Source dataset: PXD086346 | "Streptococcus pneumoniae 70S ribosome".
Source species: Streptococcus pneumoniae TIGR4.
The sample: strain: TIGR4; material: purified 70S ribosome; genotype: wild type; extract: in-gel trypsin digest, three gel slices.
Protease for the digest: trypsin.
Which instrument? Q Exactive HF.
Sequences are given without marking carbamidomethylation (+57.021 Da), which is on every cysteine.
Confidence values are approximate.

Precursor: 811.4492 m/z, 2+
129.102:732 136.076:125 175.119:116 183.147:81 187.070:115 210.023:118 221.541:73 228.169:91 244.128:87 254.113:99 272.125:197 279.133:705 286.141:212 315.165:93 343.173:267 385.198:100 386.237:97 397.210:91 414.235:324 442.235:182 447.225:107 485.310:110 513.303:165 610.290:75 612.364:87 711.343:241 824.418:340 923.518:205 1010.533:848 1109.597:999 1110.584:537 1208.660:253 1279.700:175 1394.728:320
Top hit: VKDAVVSVITYSANR, 99%
Chemical formula: C71H120N20O23 | Calculated mass: 1620.8835 Da | Intensity explained: 64% | Backbone bonds with an ion: 10 of 14 | Species: Streptococcus pneumoniae | Neutral mass: 1620.884 Da
Interpreted peaks: {"136.076": "immonium Y", "175.119": "y1", "187.070": "DA internal", "228.169": "b2", "244.128": "KD internal", "286.141": "DAV internal", "315.165": "KDA internal", "343.173": "y3-17", "386.237": "a4", "397.210": "b4-17", "414.235": "b4", "447.225": "y4", "485.310": "a5", "513.303": "b5", "610.290": "y5", "612.364": "b6", "711.343": "y6", "824.418": "y7", "1010.533": "y9", "1109.597": "y10", "1208.660": "y11", "1279.700": "y12", "1394.728": "y13"}